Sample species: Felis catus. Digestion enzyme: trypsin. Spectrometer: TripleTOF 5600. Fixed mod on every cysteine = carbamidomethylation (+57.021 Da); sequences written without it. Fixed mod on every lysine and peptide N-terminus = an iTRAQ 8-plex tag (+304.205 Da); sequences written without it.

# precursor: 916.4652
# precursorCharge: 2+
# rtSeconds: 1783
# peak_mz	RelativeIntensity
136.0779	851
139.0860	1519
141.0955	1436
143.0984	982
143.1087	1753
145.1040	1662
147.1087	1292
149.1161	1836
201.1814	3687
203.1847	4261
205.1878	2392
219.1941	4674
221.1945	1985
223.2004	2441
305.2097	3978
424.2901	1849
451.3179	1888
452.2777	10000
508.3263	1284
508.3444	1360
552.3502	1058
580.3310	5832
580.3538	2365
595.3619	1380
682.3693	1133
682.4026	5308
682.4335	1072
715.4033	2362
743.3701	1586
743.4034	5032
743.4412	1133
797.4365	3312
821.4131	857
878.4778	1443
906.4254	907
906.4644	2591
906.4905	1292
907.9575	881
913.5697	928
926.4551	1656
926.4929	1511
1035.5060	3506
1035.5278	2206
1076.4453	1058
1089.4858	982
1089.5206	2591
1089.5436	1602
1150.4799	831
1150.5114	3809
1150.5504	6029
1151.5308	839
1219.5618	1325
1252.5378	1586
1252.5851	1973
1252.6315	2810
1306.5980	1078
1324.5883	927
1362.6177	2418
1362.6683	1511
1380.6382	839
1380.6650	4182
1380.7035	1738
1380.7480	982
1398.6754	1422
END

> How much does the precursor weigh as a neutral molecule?
Mass (neutral) 1830.916 Da, computed as (m/z − 1.00728) × 2.

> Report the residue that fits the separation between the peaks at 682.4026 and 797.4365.
The two peaks differ by 115.0339; this matches aspartate (D), residue mass 115.0269.

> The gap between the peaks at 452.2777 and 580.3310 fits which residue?
The separation is 128.0533, consistent with glutamine (Q) at residue mass 128.0586.

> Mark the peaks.
Y immonium 136.0779
whole tag 305.2097
a1 424.2901
y1 451.3179
b1 452.2777
y2 508.3444
a2 552.3502
b2 580.3310
y3 595.3619
y4 682.4026
a3 715.4033
b3 743.4034
y5 797.4365
b4 906.4644
parent-17^2 907.9575
y6 926.4551
b5 1035.5060
y7 1089.5436
b6 1150.5504
b7-18 1219.5618
y8 1252.5851
b8-18 1306.5980
b8 1324.5883
y9-18 1362.6683
y9 1380.6650

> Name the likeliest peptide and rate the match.
FQYYEDSSGK (prob. 99%)

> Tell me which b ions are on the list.
b1, b2, b3, b4, b5, b6 and b8.

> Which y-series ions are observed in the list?
y1, y2, y3, y4, y5, y6, y7, y8 and y9.